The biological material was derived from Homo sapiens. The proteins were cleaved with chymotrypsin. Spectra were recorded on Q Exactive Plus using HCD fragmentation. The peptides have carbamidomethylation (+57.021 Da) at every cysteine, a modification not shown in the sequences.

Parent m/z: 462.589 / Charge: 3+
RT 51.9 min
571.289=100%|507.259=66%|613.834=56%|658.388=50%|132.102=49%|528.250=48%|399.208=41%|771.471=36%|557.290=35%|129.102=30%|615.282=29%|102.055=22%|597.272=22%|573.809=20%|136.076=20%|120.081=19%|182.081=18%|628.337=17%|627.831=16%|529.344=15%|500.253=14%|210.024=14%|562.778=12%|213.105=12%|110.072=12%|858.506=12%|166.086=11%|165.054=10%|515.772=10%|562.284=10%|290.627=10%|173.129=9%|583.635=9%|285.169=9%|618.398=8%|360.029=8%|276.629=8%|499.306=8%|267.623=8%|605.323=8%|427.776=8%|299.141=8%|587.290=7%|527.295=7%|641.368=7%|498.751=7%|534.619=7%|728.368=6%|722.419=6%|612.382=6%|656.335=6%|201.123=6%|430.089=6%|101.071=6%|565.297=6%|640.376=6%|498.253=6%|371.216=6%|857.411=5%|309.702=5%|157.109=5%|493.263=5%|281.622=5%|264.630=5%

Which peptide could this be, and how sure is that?
  RGANESLERQIL, 0.99

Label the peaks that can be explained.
{"y1": 132.102, "y4": 529.344, "y5": 658.388, "y6": 771.471, "y7": 858.506, "b3": 285.169, "b4": 399.208, "b5": 528.250, "b5 2+": 264.630, "b6": 615.282, "b7": 728.368, "b8": 857.411, "b9 2+": 507.259, "b10 2+": 571.289, "b11 2+": 627.831, "y5-H2O": 640.376, "b6-H2O": 597.272, "b6-H2O 2+": 299.141, "b9-H2O 2+": 498.253, "b9-NH3 2+": 498.751, "b10-H2O 2+": 562.284, "b10-NH3 2+": 562.778, "a4": 371.216, "a5": 500.253, "a6": 587.290, "int SL-CO": 173.129, "int SL": 201.123, "int LERQ": 527.295, "Q immonium": 101.071, "E immonium": 102.055, "b11 2+ 13C": 628.337}

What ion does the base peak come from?
m/z 571.289 is due to b10 2+, that is, the first 10 residues (RGANESLERQ), charge 2+.

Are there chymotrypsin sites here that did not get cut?
Cleavage was missed after L7, for a total of 1.

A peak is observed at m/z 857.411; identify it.
The peak at m/z 857.411 belongs to b8, i.e. the first 8 residues (RGANESLE), charge 1+.